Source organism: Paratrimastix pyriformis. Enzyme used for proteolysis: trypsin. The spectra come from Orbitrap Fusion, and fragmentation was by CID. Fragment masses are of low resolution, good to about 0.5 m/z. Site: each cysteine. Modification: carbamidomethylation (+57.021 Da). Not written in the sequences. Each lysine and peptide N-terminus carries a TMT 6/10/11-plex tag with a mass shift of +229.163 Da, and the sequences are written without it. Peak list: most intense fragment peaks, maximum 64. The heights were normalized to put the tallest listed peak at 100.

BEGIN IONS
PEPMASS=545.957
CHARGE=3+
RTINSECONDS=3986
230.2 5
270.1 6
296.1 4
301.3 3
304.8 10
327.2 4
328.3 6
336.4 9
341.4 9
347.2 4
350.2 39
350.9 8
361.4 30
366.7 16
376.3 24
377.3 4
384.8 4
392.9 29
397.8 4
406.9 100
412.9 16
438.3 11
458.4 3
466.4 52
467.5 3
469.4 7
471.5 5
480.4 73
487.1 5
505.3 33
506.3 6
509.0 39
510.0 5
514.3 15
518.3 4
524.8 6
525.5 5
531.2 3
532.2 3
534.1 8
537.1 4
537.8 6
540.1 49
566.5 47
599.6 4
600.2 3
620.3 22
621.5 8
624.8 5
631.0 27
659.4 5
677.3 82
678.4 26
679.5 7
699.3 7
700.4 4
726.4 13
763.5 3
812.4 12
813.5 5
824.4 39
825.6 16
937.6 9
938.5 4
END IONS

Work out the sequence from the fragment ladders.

For the precursor at m/z 545.957 in charge state 3+, the neutral mass is 1634.849 Da.

We read the y series from the C-terminus, starting from water plus a proton (19.018):
y1 376.3: +357.3 = K(+229.16)
y2 505.3: +129.0 = E
y3 620.3: +115.0 = D
y4 677.3: +57.0 = G
y5 824.4: +147.1 = F
y6 937.6: +113.2 = L/I
Spacing between the final y ion and MH+: 698.3 = unidentified residues

The b ions, taken from the N-terminus, build up from a proton (1.007):
b1 301.3: +300.3 = A with the terminal +229.16
b2 438.3: +137.0 = H
b4 699.3: +261.0 = possibly C(+57.02) + T, or F + N, or M(+15.99) + N (order not shown)
b5 812.4: +113.1 = L/I

Putting the steps together: AH{261.0}LFGDEK. This is not a full sequence. L is written for L/I.

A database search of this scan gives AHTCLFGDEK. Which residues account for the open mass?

TC[+57.0215] weighs 261.078, for the gap of 261.0.
Peptide mass: 1634.849 Da (calculated).

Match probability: 99%
Ions assigned:
- y1, 376.3
- y2, 505.3
- y3, 620.3
- y4, 677.3
- y5, 824.4
- y5++, 412.9
- y6, 937.6
- y6++, 469.4
- b1, 301.3
- b2, 438.3
- b4, 699.3
- b4++, 350.2
- b5, 812.4
- b5++, 406.9
- b6++, 480.4
- b7++, 509.0
- b8++, 566.5
- b9++, 631.0
- b4-H2O++, 341.4
- parent-H2O+++, 540.1
- y1 M+1, 377.3
- y2 M+1, 506.3
- y3 M+1, 621.5
- y4 M+1, 678.4
- b4 M+1, 700.4
- b5 M+1, 813.5
- y5 M+1, 825.6
- y6 M+1, 938.5